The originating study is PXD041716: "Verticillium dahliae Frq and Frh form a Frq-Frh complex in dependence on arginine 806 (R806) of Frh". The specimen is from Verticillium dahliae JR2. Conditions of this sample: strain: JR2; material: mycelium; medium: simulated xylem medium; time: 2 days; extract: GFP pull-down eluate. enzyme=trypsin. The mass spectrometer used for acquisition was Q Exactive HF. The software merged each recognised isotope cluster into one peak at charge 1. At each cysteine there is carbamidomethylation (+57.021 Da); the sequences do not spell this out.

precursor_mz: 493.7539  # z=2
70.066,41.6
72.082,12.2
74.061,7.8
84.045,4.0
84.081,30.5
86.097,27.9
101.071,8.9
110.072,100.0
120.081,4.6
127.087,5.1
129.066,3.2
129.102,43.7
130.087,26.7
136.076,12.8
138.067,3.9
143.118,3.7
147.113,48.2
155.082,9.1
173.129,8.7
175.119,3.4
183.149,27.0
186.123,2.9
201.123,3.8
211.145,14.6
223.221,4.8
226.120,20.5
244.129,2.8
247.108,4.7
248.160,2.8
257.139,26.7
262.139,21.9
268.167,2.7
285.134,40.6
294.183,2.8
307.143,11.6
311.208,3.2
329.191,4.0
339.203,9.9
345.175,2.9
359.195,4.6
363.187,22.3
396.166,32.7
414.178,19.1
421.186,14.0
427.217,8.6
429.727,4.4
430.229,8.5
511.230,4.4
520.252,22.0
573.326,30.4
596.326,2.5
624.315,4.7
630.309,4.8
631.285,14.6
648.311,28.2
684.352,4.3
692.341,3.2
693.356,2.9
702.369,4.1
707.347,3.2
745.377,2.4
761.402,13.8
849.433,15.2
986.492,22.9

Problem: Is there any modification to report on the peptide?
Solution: Modifications to report: none.

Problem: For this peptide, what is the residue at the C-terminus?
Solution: K, lysine.

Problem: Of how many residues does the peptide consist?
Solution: Its length is 8 residues.

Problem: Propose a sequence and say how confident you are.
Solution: HFEPLTDK, probability 90%

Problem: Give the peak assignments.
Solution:
| m/z | ion |
|---|---|
| 70.066 | imm P |
| 74.061 | imm T |
| 84.045 | imm E-H2O |
| 84.081 | imm K-NH3 |
| 86.097 | imm L/I |
| 110.072 | imm H |
| 120.081 | imm F |
| 129.102 | y1-H2O |
| 130.087 | y1-NH3 |
| 147.113 | y1 |
| 183.149 | int PL-CO |
| 211.145 | int PL |
| 244.129 | y2-H2O |
| 257.139 | a2 |
| 262.139 | y2 |
| 285.134 | b2 |
| 345.175 | y3-H2O |
| 363.187 | y3 |
| 396.166 | b3-H2O |
| 414.178 | b3 |
| 427.217 | int PLTD |
| 511.230 | b4 |
| 573.326 | y5 |
| 624.315 | b5 |
| 684.352 | y6-H2O |
| 702.369 | y6 |
| 707.347 | b6-H2O |
| 849.433 | y7 |
| 986.492 | parent |

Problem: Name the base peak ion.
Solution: The ion imm H gives the peak at m/z 110.072; it corresponds to the immonium ion of histidine.

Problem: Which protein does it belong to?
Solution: Dipeptidyl peptidase 3 (BJF96_g4830, A0AA44WMJ2), residues 25 to 32 (not unique: other genes encoding it, 1).

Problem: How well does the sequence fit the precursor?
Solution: The theoretical m/z is 493.7507, which gives an error of +6.4 ppm.

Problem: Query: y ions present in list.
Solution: y1, y2, y3, y5, y6 and y7.